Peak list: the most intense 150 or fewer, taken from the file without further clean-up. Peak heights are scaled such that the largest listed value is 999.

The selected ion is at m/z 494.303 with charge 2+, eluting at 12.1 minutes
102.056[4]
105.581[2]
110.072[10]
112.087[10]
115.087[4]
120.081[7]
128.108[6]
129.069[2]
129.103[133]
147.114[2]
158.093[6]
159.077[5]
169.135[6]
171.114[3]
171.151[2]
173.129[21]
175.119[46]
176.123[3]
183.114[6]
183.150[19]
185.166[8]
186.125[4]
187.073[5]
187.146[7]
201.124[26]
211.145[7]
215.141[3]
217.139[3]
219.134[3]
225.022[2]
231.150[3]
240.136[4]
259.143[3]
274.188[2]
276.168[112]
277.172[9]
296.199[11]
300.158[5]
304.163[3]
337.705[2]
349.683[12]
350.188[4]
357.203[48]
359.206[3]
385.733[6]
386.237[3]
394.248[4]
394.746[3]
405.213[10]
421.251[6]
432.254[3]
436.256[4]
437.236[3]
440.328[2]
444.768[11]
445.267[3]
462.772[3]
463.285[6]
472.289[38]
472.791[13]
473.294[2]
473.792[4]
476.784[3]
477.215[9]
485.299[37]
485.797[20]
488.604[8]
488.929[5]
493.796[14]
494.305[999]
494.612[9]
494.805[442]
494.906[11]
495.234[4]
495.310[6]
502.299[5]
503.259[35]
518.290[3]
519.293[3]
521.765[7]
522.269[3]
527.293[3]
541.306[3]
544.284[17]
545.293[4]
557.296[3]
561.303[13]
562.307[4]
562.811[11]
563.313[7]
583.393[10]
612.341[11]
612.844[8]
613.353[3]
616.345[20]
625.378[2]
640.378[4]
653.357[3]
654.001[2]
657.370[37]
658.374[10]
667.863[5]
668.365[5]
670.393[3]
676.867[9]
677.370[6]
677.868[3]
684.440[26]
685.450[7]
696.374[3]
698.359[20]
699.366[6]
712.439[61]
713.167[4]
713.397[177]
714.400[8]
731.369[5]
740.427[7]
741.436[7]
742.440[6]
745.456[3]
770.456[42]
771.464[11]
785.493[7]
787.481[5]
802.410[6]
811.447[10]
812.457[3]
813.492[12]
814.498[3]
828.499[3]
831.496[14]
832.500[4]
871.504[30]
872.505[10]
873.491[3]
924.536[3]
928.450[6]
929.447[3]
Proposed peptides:
1. VTIIRETR, 0.99
Mods: none
Elemental formula: C42H78N14O13
Monoisotopic mass: 986.5873 Da
Share of listed intensity explained: 69%
Bond coverage: 7 of 7
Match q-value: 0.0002
Measured neutral mass: 986.591 Da
Matched peaks: 102.056 imm. E, 112.087 imm. R-NH3, 158.093 y1-NH3, 173.129 a2, 175.119 y1, 176.123 y1+i, 183.114 b2-H2O, 201.124 b2, 259.143 y2-NH3, 276.168 y2, 277.172 y2+i, 296.199 b3-H2O, 337.705 y5^2, 385.733 y6-NH3^2, 386.237 y6-NH3^2+i, 394.248 y6^2, 405.213 y3, 436.256 y7-NH3^2, 444.768 y7^2, 445.267 y7^2+i, 485.299 precursor-H2O^2, 485.797 precursor-H2O^2+i, 494.305 precursor^2, 494.805 precursor^2+i, 495.310 precursor^2+2i, 544.284 y4-NH3, 545.293 y4-NH3+i, 561.303 y4, 562.307 y4+i, 583.393 b5, 657.370 y5-NH3, 658.374 y5-NH3+i, 684.440 a6, 712.439 b6, 770.456 y6-NH3, 771.464 y6-NH3+i, 785.493 a7, 787.481 y6, 813.492 b7, 814.498 b7+i, 871.504 y7-NH3, 872.505 y7-NH3+i

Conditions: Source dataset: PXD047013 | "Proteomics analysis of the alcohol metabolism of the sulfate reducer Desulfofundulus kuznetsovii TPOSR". The specimen is from Desulfofundulus sp. TPOSR. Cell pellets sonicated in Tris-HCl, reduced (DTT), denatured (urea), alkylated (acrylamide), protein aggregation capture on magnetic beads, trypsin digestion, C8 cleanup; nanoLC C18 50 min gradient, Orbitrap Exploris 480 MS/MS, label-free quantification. The sample: strain: TPOSR (DSM 110707); genome: GCF_011393055.1; material: cells; treatment: lactate (20 mM) as electron donor; time: mid-exponential phase. Peptides were generated by digestion with trypsin. Mass spectrometer Orbitrap Exploris 480, fragmentation HCD.